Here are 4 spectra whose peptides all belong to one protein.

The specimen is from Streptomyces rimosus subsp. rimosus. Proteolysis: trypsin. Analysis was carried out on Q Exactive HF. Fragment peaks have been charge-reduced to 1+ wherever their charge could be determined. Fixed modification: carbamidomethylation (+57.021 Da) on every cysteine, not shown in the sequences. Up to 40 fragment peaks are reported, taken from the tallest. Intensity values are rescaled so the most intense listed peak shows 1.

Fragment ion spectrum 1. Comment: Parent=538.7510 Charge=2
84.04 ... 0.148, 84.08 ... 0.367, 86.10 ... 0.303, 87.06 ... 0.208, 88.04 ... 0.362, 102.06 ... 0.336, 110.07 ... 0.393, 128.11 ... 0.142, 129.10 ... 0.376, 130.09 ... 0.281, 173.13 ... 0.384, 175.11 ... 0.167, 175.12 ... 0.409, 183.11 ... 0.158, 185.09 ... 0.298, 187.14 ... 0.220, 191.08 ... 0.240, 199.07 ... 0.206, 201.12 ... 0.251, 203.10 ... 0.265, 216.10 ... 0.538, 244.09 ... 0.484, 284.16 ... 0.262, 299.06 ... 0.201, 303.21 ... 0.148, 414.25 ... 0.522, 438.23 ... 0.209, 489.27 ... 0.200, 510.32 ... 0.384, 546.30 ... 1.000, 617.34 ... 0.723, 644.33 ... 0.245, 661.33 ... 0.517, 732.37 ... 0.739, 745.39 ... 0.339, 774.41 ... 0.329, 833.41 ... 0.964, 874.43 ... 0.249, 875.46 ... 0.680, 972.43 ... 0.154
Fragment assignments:
y(1)+	175.12
y(5)+	546.30
y(6)+	617.34
y(7)+	732.37
y(8)+	833.41
b(2)+	244.09
a(1)+	87.06
a(2)+	216.10
Imm-E-H2O	84.04
Imm-D	88.04
Imm-E	102.06
Rank 1: NETDAGSVQR (prob. 99%)

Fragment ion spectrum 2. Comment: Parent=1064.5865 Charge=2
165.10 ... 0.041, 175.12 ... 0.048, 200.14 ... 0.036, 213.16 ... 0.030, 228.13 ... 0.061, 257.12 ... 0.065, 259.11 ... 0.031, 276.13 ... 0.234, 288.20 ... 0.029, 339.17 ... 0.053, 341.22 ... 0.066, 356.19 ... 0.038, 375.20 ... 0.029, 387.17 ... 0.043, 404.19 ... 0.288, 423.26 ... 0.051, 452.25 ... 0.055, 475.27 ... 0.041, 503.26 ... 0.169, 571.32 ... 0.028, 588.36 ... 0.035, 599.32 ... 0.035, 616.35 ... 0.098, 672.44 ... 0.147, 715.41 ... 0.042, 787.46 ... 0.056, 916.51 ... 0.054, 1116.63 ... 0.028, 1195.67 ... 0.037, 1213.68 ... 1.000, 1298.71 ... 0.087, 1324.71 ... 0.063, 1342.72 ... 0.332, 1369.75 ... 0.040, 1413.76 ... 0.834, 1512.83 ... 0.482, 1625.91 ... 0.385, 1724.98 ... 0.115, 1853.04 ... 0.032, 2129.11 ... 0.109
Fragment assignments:
y(1)+	175.12
y(2)+	288.20
y(6)+	672.44
y(7)+	787.46
y(8)+	916.51
y(10)+	1116.63
y(11)+	1213.68
y(12)+	1342.72
y(13)+	1413.76
y(14)+	1512.83
y(15)+	1625.91
y(16)+	1724.98
y(17)+	1853.04
b(2)+	276.13
b(3)+	404.19
b(4)+	503.26
b(5)+	616.35
b(6)+	715.41
y(11)-H2O+	1195.67
y(12)-H2O+	1324.71
b(2)-NH3+	259.11
b(3)-NH3+	387.17
b(5)-NH3+	599.32
a(5)+	588.36
internal QV-CO	200.14
internal VL	213.16
internal QV	228.13
internal QQ	257.12
internal QVL	341.22
internal QQV	356.19
Rank 1: FQQVLVAEPTVEDTVAILR (prob. 99%)

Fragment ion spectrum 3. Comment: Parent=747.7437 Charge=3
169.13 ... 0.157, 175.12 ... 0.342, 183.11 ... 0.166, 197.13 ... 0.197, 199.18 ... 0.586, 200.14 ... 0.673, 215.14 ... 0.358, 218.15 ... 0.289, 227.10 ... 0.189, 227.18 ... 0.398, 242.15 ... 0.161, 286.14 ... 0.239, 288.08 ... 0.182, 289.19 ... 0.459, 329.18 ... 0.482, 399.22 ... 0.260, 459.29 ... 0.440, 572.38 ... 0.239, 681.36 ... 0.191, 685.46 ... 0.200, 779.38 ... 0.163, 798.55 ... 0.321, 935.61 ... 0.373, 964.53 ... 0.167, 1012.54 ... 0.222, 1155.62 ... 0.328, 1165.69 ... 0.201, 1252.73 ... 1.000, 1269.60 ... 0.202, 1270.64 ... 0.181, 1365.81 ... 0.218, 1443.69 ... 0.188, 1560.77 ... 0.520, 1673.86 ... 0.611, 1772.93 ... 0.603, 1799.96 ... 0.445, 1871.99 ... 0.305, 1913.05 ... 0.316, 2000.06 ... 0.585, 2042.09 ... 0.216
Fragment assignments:
y(2)+	218.15
y(3)+	289.19
y(5)+	459.29
y(6)+	572.38
y(7)+	685.46
y(8)+	798.55
y(9)+	935.61
y(11)+	1165.69
y(12)+	1252.73
y(13)+	1365.81
y(17)+	1799.96
y(18)+	1913.05
y(19)+	2042.09
b(2)+	200.14
b(3)+	329.18
b(13)+	1443.69
b(19)++	1012.54
b(2)-NH3+	183.11
internal LL-CO	199.18
internal LL	227.18
internal GIA	242.15
internal LGD	286.14
internal GDD	288.08
Rank 1: AKELGDDFISTEHLLIGIAAK (prob. 99%)

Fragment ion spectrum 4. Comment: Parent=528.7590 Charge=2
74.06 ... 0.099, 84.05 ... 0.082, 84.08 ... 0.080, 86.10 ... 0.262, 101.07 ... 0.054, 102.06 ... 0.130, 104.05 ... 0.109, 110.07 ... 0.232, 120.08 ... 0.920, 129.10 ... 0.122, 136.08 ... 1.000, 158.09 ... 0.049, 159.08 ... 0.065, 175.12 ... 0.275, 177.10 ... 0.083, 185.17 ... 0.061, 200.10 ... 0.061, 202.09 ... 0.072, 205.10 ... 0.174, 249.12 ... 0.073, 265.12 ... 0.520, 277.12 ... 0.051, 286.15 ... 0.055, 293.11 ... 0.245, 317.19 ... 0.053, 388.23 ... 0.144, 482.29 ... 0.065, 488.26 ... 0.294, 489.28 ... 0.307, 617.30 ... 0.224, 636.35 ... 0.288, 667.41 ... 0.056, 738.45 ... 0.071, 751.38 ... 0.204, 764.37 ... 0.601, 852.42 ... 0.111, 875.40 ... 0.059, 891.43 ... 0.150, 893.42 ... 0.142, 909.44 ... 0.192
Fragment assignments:
y(1)+	175.12
y(3)+	317.19
y(4)+	388.23
y(5)+	489.28
y(6)+	636.35
y(7)+	751.38
y(8)+	852.42
y(9)+	909.44
b(2)+	205.10
y(1)-NH3+	158.09
y(9)-H2O+	891.43
a(2)+	177.10
Imm-T	74.06
Imm-F	120.08
Rank 1: FGTDFTAAAR (prob. 99%)

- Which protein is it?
  Chaperone protein ClpB (clpB, A0ABY3Z426).

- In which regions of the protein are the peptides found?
  AKELGDDFISTEHLLIGIAAK (99-119), FGTDFTAAAR (165-174), FQQVLVAEPTVEDTVAILR (335-353), NETDAGSVQR (433-442).

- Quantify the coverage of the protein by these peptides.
  That is 60 of 879 residues, so 7%.